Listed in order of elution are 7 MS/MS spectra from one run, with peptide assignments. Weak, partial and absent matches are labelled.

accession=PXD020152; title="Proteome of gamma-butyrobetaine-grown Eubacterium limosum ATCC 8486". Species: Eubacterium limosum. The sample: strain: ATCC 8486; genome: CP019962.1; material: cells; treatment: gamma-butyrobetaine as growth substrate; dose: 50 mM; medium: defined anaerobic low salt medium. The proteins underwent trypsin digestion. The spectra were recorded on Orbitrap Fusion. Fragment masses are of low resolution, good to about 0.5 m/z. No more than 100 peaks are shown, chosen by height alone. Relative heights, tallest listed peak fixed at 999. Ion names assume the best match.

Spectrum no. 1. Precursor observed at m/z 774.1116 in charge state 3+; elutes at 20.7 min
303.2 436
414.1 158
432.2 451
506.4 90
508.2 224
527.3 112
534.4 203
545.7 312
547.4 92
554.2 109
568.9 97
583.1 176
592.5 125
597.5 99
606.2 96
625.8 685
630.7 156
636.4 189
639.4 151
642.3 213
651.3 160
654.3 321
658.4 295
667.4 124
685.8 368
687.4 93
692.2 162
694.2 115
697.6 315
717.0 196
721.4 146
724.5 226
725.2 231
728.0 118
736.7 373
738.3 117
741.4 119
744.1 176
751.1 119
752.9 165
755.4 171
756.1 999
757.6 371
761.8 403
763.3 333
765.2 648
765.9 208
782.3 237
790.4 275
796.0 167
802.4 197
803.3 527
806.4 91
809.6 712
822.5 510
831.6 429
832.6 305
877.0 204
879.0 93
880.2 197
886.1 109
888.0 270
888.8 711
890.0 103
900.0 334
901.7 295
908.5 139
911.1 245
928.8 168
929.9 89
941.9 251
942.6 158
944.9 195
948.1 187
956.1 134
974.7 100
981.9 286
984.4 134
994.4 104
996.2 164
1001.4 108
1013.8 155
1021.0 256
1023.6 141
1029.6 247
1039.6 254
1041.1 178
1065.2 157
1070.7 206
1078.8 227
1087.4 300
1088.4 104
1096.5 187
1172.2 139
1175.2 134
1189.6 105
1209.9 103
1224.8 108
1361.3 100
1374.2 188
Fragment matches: y3 +GVK (303.2), y4 +E (432.2), y6 +IL (658.4), y7 +V (757.6), y9 +NA (942.6), y10 +A (1013.8), y11 +G (1070.7), y12++ +I (592.5), y15++ +EVL (763.3), y18++ +IED (941.9), b9 (1023.6), b11++ +LI (625.8), b12++ +G (654.3), b15++ +ANA (782.3), b16++ +V (831.6), b17++ +I (888.0), b21++ (1087.4), b5-NH3 (534.4), b16-H2O++ (822.5)
Peptide: QPVIIEDEVLIGANAVILEGVK isolated at M+1
Confidence: secure
Bond coverage: 13 of 21
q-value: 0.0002
Order not fixed by the main ion series: Q1-I4, I5-D7, E8-V9, N14-A15, G20-V21

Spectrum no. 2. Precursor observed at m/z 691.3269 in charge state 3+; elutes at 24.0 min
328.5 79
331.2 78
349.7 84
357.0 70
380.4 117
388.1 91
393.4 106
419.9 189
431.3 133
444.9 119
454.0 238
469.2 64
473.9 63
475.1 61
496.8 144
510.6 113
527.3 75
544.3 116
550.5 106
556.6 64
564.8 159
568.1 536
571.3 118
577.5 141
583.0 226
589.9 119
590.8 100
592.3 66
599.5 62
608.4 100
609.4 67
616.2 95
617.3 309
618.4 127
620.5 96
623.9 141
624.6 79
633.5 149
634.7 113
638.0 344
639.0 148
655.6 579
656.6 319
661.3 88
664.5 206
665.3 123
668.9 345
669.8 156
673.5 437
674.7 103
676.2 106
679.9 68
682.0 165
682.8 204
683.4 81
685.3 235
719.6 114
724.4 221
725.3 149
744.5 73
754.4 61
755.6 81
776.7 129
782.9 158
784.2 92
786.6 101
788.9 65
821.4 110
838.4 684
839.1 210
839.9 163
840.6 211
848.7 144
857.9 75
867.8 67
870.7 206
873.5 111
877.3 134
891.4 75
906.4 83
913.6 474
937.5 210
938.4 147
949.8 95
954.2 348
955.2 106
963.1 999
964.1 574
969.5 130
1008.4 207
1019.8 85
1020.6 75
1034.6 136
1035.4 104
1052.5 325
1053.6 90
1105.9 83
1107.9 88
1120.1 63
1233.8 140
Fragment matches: y3 +M[+15.9949]VK (393.4), y6 +C[+57.0215]GN (724.4), y7 +N (838.4), y7++ (419.9), y8 +V (937.5), y8++ (469.2), y9 +D (1052.5), b6 (571.3), b9 +ATY (906.4), b9++ (454.0), b11++ +ID (568.1), b12++ +V (617.3), b14++ +NC[+57.0215] (754.4), b15++ +G (782.9), b16++ +N (839.9), b17++ +M[+15.9949] (913.6), b18++ +V (963.1), y7-NH3 (821.4), b18-H2O++ (954.2), prec-H2O+++ (685.3), y8 isotope (938.4), y9 isotope (1053.6)
Peptide: KQADAGATYIDVNC[+57.0215]GNM[+15.9949]VK isolated at M+1
Confidence: secure
Bond coverage: 11 of 18
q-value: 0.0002
Order not fixed by the main ion series: K1-G6, A7-Y9

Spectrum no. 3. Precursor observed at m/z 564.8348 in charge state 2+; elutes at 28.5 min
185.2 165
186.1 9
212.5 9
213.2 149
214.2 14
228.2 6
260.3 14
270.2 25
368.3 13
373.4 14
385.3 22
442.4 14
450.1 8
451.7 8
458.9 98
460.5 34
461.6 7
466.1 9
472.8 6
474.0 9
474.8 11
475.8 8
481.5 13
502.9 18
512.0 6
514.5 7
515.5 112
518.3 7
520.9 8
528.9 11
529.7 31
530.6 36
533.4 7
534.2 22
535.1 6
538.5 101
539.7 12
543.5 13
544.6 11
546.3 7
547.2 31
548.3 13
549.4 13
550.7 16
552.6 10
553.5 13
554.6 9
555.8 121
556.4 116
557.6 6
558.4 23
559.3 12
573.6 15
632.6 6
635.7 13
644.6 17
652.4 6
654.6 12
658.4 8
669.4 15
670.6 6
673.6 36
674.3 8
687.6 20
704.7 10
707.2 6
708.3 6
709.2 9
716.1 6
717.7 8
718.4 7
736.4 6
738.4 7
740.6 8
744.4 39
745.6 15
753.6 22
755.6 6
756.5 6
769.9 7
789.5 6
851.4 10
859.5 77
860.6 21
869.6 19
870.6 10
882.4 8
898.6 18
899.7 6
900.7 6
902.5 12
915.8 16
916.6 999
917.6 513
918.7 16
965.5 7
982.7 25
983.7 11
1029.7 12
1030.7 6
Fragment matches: y4 (460.5), y7 +GNL (744.4), y8 +N[+0.9840] (859.5), y9 +G (916.6), y9++ (458.9), y10++ +I (515.5), b2 +VI (213.2), b3 +G (270.2), b4 +N[+0.9840] (385.3), b10 (982.7), b6-H2O (538.5), a2 (185.2), prec-H2O++ (555.8), y4 isotope (461.6), b6-H2O isotope (539.7), y8 isotope (860.6), y9 isotope (917.6), b10 isotope (983.7)
Peptide: VIGN[+0.9840]GNLSIIK
Confidence: secure
Bond coverage: 6 of 10
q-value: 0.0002
Order not fixed by the main ion series: G5-L7, S8-I10

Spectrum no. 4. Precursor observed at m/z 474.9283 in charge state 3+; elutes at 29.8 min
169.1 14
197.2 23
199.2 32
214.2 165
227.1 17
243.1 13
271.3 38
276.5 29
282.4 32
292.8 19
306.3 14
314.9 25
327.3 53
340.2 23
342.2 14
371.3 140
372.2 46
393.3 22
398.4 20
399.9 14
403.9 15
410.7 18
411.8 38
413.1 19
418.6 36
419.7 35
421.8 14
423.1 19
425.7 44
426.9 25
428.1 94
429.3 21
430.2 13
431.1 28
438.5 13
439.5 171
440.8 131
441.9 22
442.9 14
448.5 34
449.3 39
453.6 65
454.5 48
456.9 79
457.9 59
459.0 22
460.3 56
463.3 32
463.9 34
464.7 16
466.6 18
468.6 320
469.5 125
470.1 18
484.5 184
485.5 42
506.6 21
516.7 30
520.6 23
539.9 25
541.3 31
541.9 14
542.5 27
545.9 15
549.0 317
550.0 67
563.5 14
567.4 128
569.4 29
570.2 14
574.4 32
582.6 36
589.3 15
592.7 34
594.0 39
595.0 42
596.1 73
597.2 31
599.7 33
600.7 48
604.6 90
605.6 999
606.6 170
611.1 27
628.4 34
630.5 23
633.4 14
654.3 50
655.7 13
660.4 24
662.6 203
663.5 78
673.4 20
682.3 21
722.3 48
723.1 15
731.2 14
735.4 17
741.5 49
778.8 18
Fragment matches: y5 (628.4), y6 +L (741.5), y6++ (371.3), y7++ +I (428.1), y8++ +L (484.5), y9++ +E (549.0), y10++ +L (605.6), y11++ +N (662.6), b2 +VN (214.2), b3 +L (327.3), b5 +EL (569.4), b10++ (567.4), b5 isotope (570.2)
Peptide: VNLELILSNHN[+0.9840]R
Confidence: probable
Other contenders: VNLELILSN[+0.9840]HNR - outside chance
These differ only in where the modification sits.
Bond coverage: 8 of 11
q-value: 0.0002
Order not fixed by the main ion series: S8-H10, N11-R12

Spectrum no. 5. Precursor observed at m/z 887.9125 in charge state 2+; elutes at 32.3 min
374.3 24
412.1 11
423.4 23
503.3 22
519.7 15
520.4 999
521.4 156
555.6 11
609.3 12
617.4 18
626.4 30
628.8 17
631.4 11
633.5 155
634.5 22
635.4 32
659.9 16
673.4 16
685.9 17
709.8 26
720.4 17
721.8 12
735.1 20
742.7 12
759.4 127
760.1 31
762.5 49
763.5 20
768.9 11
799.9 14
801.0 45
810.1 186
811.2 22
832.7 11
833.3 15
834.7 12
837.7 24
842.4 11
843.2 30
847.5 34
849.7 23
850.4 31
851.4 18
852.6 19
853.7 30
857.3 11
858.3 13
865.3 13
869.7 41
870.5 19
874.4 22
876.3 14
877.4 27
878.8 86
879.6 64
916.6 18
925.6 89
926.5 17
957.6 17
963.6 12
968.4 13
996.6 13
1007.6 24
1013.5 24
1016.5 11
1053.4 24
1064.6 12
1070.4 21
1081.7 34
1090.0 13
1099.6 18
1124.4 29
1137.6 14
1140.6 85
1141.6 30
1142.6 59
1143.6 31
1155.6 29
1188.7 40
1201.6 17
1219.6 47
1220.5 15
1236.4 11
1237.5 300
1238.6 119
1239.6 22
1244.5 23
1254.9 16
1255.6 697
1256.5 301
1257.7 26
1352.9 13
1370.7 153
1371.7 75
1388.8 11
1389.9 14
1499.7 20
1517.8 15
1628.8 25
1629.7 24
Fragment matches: y3 +FEK (423.4), y4 +P (520.4), y5 +I (633.5), y6 +E (762.5), y7 +Y (925.6), y11 (1370.7), y12++ +F (759.4), y13++ +T (810.1), b8 (850.4), b9 +Y (1013.5), b10 +E (1142.6), b11 +I (1255.6), b14 +PFE (1628.8), y4-NH3 (503.3), b11-H2O (1237.5), prec-H2O++ (878.8), y4 isotope (521.4), y6 isotope (763.5), b8 isotope (851.4), y7 isotope (926.5), b10 isotope (1143.6), y11 isotope (1371.7), b14 isotope (1629.7)
Peptide: GVTFNDSQ[+0.9840]YEIPFEK
Confidence: outside chance

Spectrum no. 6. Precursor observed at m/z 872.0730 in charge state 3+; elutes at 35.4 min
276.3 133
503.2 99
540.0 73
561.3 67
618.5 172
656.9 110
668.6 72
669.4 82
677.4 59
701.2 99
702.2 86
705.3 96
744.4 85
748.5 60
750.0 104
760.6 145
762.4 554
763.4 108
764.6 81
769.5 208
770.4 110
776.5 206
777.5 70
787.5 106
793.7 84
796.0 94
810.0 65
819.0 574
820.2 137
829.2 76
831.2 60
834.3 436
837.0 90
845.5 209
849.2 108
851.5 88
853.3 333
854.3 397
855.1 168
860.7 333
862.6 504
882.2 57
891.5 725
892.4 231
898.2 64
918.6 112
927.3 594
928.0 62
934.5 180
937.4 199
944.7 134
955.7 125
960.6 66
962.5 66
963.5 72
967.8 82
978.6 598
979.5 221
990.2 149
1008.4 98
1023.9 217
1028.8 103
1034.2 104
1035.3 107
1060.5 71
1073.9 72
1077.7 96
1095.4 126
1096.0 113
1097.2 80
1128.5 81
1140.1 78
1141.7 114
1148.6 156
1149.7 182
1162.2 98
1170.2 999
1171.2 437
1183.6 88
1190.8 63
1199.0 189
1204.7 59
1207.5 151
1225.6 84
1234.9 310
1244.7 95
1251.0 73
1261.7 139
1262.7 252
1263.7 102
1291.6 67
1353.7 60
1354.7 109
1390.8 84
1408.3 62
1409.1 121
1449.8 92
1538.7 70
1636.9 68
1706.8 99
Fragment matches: y2 +EK (276.3), y5 +DNI (618.5), y7 +SE (834.3), y8 +G (891.5), y9 +S (978.6), y10 +V (1077.7), y12 +FE (1353.7), y12++ (677.4), y17++ (927.3), y19++ +DV (1034.2), y22++ +VDD (1199.0), b7 (762.4), b9 +N[+0.9840]G (934.5), b10 +T (1035.3), b11 +L (1148.6), b12 +L (1261.7), b14++ +FE (769.5), b15 +V (1636.9), b15++ (819.0), b16++ +S (862.6), b22++ (1170.2), b23++ +E (1234.9), y9-H2O (960.6), y10-NH3 (1060.5), y12-H2O++ (668.6), y13-NH3 (1449.8), y16-H2O++ (860.7), y21-H2O++ (1140.1), b7-H2O (744.4), b12-NH3 (1244.7), b14-H2O++ (760.6), b15-H2O++ (810.0), b17-H2O++ (882.2), b19-H2O++ (990.2), b23-H2O++ (1225.6), b7 isotope (763.4), y8 isotope (892.4), y9 isotope (979.5)
Peptide: AFVDDDVN[+0.9840]GTLLFEVSGSEDNIEK
Confidence: probable
Bond coverage: 14 of 23
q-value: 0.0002
Order not fixed by the main ion series: A1-F2, V3-D5, D6-V7, N8-G9, F13-E14, S18-E19, D20-I22

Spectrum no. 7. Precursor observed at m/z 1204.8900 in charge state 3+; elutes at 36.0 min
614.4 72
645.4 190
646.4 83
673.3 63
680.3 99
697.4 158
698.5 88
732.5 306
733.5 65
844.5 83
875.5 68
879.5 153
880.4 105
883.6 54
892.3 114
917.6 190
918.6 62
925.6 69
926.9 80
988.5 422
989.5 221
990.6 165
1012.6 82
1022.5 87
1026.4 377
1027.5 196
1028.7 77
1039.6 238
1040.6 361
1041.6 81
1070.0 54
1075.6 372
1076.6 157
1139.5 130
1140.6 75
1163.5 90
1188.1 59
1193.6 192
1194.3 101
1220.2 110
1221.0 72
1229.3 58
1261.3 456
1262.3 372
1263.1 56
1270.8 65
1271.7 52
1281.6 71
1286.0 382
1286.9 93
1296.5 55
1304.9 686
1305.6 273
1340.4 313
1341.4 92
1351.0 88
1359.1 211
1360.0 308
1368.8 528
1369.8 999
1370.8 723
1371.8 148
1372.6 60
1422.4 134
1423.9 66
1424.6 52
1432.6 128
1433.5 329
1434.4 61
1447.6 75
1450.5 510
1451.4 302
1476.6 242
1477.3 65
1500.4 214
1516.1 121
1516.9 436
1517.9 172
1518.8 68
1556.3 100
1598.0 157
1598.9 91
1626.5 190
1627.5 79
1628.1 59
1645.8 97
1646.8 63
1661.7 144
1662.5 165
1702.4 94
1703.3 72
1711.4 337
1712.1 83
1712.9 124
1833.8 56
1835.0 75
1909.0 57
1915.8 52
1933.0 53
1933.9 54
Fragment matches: y7 (645.4), y8 +S (732.5), y9 +F (879.5), y10 +F (1026.4), y11 +I (1139.5), y23++ (1220.2), y31++ (1628.1), b7 (697.4), b9 +GY (917.6), b10 +A (988.5), b11 +S (1075.6), b23++ (1163.5), y19-H2O++ (1039.6), b7-NH3 (680.3), y7 isotope (646.4), b7 isotope (698.5), y8 isotope (733.5), y9 isotope (880.4), b9 isotope (918.6), b10 isotope (989.5), y10 isotope (1027.5), b11 isotope (1076.6), y11 isotope (1140.6)
Peptide: AANVELVGYASPDNGGTQYSNESM[+15.9949]IFFSGDAGAVR isolated at M+2
Confidence: favoured